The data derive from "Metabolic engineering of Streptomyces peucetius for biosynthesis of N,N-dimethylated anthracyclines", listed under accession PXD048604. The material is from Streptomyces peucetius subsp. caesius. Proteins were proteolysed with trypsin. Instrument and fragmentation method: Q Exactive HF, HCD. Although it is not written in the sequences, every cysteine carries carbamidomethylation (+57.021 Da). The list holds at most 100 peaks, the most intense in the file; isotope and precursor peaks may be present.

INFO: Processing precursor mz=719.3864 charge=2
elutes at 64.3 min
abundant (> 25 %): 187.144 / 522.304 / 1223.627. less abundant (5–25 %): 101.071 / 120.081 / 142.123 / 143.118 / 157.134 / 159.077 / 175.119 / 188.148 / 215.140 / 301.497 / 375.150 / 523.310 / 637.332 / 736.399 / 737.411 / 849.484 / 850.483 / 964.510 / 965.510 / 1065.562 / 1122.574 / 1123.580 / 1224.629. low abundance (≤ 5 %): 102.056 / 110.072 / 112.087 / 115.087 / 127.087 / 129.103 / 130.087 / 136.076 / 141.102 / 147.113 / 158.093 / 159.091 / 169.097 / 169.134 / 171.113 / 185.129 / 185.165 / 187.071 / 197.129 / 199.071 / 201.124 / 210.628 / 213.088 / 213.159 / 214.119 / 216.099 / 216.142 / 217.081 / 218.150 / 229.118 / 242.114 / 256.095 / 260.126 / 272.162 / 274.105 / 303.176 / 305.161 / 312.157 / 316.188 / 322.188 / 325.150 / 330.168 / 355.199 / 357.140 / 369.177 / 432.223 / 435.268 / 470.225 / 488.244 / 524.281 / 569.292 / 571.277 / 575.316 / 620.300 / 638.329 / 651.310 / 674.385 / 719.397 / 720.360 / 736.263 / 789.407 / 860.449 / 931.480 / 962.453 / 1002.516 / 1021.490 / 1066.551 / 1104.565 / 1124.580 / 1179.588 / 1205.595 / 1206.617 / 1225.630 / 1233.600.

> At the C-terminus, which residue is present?
Arginine, R.

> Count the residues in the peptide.
Number of residues: 13.

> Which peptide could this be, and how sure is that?
TITGTDLVDSIFR
Confidence: 0.99

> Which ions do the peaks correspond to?
immonium R-NH3 112.087, immonium F 120.081, y1-NH3 158.093, internal-TG 159.077, y1 175.119, internal-LV-CO 185.165, a2 187.144, a2 iso1 188.148, b2-H2O 197.129, internal-TD-H2O 199.071, internal-SI 201.124, internal-LV 213.159, b2 215.140, b2 iso1 216.142, internal-TD 217.081, internal-DL 229.118, internal-TGT-H2O 242.114, internal-GTD-H2O 256.095, internal-TGT 260.126, internal-ITG 272.162, internal-GTD 274.105, y2-NH3 305.161, internal-TDL-H2O 312.157, b3 316.188, y2 322.188, internal-TDL 330.168, b4-H2O 355.199, internal-TGTD 375.150, y3 435.268, y4 522.304, y4 iso1 523.310, y9-H2O^2 524.281, b6-H2O 571.277, y5-NH3 620.300, y5 637.332, y6 736.399, y7 849.484, y7 iso1 850.483, y8 964.510, y8 iso1 965.510, y9 1065.562, y10-H2O 1104.565, y10 1122.574, y10 iso1 1123.580, y10 iso2 1124.580, y11 1223.627, y11 iso1 1224.629, y11 iso2 1225.630
Further peaks fit a co-eluting peptide: ATWTWPDGGALAAADVETLGR, charge 3, m/z 720.03; its peaks: y5 575.316, y6 674.385, y7 789.407, y8 860.449, y9 931.480, y10 1002.516